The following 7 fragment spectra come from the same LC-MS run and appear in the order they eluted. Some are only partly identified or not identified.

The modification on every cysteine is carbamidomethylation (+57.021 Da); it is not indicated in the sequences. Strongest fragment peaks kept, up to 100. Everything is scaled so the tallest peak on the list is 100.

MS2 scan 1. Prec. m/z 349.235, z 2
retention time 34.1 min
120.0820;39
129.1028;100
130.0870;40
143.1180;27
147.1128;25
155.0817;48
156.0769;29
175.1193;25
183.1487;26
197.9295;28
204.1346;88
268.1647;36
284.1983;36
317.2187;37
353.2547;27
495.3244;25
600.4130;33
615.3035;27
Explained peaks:
129.1028: y1-H2O+
130.0870: y1-NH3+
147.1128: y1+
155.0817: b2+
204.1346: y2+
268.1647: b3+
284.1983: GII internal
317.2187: y3+
600.4130: y6+
Matches:
1) PGIIIGK [very likely]
Modifications: none
Monoisotopic mass: 696.4534 Da
Intensity explained: 64%
Observed mass: 696.455 Da

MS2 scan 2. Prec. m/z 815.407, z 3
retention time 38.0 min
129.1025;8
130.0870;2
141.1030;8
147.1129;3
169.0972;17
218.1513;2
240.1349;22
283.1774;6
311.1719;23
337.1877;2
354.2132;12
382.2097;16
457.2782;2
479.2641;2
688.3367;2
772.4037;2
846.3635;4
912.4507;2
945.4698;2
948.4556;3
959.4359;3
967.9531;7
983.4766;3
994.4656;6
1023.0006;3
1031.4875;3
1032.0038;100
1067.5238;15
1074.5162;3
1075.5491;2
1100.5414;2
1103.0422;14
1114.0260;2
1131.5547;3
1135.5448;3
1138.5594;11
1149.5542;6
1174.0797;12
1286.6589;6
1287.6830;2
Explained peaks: -
Matches: unidentified
Observed mass: 2443.199 Da

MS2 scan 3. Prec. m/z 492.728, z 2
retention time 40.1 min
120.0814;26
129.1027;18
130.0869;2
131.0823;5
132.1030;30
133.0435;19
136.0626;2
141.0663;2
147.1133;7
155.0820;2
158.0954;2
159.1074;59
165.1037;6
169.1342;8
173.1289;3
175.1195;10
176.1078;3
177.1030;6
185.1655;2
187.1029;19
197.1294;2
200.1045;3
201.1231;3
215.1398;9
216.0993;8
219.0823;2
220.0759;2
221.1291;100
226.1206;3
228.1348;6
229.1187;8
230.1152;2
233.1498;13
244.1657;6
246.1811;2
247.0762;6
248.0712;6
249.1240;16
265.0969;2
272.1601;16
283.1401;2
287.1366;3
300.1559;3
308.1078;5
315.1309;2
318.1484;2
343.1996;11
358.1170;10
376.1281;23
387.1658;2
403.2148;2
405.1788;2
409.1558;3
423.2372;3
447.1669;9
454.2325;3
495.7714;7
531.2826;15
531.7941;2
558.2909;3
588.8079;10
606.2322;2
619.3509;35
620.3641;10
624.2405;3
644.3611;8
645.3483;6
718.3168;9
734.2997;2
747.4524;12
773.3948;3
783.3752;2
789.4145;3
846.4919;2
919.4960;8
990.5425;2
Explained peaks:
120.0814: imm F
132.1030: y1+
133.0435: imm C(cam)
215.1398: y2-H2O+
221.1291: a2+
230.1152: AGT internal
233.1498: y2+
249.1240: b2+
272.1601: y3-H2O+
287.1366: SQA internal
343.1996: y4-H2O+
358.1170: CSQ-H2O internal
376.1281: CSQ internal
409.1558: b3+
447.1669: CSQA internal
558.2909: y6-H2O+
606.2322: b5-H2O+
624.2405: b5+
718.3168: y7-H2O+
734.2997: b7-H2O+
Matches:
1) TFCSQAGTI [likely]
Observed mass: 983.441 Da
Likely interfering peptide: SVIDAAGDKPVTFR (3+, m/z 492.60): y1+ 175.1195, y3+ 423.2372, y6+ 747.4524, y8+ 919.4960, y9+ 990.5425

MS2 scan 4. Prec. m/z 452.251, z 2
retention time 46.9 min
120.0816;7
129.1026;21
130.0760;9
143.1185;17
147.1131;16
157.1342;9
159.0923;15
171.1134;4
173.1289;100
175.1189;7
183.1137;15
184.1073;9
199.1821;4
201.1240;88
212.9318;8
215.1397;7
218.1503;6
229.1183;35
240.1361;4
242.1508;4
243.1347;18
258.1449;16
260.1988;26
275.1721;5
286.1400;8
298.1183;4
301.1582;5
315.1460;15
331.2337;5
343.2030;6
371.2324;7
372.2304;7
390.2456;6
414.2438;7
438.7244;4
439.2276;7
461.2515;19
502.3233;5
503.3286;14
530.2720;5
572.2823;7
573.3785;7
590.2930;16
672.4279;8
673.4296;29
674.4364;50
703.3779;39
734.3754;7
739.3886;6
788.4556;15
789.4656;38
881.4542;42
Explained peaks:
129.1026: y1-H2O+
147.1131: y1+
159.0923: imm W
173.1289: a2+
183.1137: b2-H2O+
201.1240: b2+
215.1397: LE-CO internal
243.1347: LE internal
258.1449: y2-NH3+
275.1721: y2+
315.1460: WQ internal
461.2515: y3+
572.2823: y4-H2O+
590.2930: y4+
703.3779: y5+
Matches:
1) SLLEWQK [very likely]
Modifications: none
Monoisotopic mass: 902.4862 Da
Intensity explained: 47%
Observed mass: 902.487 Da

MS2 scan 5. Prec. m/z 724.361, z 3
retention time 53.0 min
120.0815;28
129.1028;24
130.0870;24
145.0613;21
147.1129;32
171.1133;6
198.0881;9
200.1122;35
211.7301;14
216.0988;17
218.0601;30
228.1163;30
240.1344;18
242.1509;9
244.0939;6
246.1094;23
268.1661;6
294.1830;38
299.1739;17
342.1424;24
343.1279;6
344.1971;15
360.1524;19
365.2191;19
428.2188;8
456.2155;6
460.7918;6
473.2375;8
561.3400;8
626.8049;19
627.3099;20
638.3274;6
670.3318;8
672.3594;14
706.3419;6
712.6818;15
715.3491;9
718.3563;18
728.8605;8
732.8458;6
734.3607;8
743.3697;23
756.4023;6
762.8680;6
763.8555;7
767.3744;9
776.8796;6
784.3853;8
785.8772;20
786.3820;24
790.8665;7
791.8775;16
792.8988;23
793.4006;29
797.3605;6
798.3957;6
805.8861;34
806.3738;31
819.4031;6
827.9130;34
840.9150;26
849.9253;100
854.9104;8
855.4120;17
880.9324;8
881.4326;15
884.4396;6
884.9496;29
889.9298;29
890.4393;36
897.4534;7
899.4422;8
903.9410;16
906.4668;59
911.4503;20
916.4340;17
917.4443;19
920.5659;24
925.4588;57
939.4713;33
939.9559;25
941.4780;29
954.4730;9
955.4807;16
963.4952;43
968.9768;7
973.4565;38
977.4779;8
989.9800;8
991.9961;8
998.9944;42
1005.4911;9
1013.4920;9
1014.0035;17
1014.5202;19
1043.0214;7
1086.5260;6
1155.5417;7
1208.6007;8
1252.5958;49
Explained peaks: -
Matches: not identified
Observed mass: 2170.061 Da

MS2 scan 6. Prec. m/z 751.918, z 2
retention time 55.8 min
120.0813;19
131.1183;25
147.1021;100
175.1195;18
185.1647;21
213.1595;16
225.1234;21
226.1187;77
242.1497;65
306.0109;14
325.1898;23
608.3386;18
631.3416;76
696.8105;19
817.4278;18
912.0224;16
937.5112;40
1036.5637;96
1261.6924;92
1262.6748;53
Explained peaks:
120.0813: imm F
225.1234: b2-NH3+
226.1187: QP internal
242.1497: b2+
608.3386: y5+
631.3416: y11++
1036.5637: y9+
Matches:
1) LQPQVDTLFINSK [very likely]
Modifications: none
Monoisotopic mass: 1501.8140 Da
Intensity explained: 45%
Observed mass: 1501.821 Da

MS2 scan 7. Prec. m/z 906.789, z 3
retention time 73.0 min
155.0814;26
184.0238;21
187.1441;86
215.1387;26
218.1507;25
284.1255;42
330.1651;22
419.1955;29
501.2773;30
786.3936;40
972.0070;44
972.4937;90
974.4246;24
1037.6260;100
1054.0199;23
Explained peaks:
155.0814: PG internal
187.1441: a2+
215.1387: b2+
218.1507: y2+
284.1255: PGE internal
330.1651: b3+
972.0070: y18++
1037.6260: y11+
Matches:
1) TLDPGEYPFFDDFHPGGTPAILIAK [toss-up]
Observed mass: 2717.345 Da

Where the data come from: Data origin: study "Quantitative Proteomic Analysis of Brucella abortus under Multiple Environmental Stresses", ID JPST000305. The sample is from Brucella abortus. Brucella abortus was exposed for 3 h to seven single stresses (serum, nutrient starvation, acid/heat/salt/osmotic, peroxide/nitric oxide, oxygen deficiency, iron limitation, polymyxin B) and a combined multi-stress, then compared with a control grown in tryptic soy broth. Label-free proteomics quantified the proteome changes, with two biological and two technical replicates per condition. Experimental condition: strain: 104-M; material: cells. Protease: trypsin. Tandem mass spectra were obtained on Q Exactive.